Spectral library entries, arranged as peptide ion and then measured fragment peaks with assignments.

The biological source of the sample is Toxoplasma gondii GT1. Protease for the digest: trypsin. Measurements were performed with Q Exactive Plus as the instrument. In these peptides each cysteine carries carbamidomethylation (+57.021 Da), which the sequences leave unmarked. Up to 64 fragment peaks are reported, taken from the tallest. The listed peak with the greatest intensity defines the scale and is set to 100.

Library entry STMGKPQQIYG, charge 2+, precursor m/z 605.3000
84.0449 : 6 (immonium Q-NH3)
84.0814 : 22 (immonium K-NH3)
86.0970 : 64 (immonium L/I)
97.2905 : 5
101.0710 : 10 (immonium Q)
102.0554 : 3
104.0171 : 4
104.0531 : 30 (immonium M)
110.0716 : 16
115.0868 : 4
116.0709 : 15
120.0810 : 11
129.1022 : 41
136.0755 : 100 (immonium Y)
143.0814 : 12
147.1126 : 12
161.0919 : 22 (a2)
171.0766 : 4 (b2-H2O)
175.1185 : 6
186.1235 : 20 (internal GK)
189.0865 : 42 (b2)
217.0813 : 11
222.0751 : 6
226.1178 : 5 (internal PQ)
239.1024 : 63 (y2)
244.1649 : 5
249.1591 : 3
297.1557 : 3
302.1161 : 10 (b3-H2O)
335.6692 : 4
337.1855 : 3
352.1868 : 3 (y3)
354.1767 : 19 (internal PQQ)
374.1955 : 4
378.2134 : 3
415.7096 : 3
420.7005 : 3 (b8-H2O++)
429.7111 : 3 (b8++)
467.2610 : 18 (internal PQQI)
490.7350 : 4
498.7988 : 5
505.2416 : 5 (b5)
539.2931 : 4
552.2774 : 3
559.3013 : 3
571.9581 : 24
572.2986 : 3
577.9608 : 6
652.3771 : 6
653.3061 : 5
670.3303 : 10
705.3487 : 5 (y6)
718.3638 : 4
730.3566 : 3 (b7)
783.4116 : 5
837.9294 : 5
841.3774 : 8 (b8-NH3)
847.4116 : 4
858.4072 : 31 (b8)
890.4573 : 4 (y8)
971.5023 : 18 (b9)
972.4855 : 4
994.4719 : 5
1021.5045 : 4 (y9)
Estimated probability: 99%